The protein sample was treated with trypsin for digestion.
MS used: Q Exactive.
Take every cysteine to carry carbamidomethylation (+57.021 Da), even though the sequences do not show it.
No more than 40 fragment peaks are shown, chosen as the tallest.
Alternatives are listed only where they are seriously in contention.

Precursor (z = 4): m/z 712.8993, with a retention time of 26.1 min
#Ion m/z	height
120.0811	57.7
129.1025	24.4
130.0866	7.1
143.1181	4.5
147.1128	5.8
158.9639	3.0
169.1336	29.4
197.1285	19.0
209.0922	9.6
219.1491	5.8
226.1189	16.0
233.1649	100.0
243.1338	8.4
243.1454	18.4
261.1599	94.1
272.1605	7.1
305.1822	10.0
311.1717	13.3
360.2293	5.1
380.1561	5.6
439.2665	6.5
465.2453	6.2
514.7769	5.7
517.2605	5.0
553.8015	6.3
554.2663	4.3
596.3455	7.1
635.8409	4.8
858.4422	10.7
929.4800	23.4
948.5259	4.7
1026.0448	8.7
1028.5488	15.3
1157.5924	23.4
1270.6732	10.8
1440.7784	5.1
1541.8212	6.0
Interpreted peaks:
imm F 120.0811
y1-H2O 129.1025
y1-NH3 130.0866
y1 147.1128
int(VP-CO) 169.1336
int(VP) 197.1285
int(PAG) 226.1189
a2 233.1649
int(IE) 243.1338
int(NK) 243.1454
b2 261.1599
int(GLT) 272.1605
y3 305.1822
int(PVN) 311.1717
b3 360.2293
b4-H2O 439.2665
y9++ 465.2453
y10++ 514.7769
y5 517.2605
y12++ 635.8409
y8 858.4422
y9 929.4800
y21++ 1026.0448
y10 1028.5488
y11 1157.5924
y12 1270.6732
y14 1440.7784
y15 1541.8212
First choice: IFVPVNKPAGNGLTGLIEVANARPDGTK, 90%
PTMs: none; Calculated mass: 2847.5607 Da; Intensity explained: 92%; Cleavages seen: 13 of 27; Precursor neutral mass: 2847.568 Da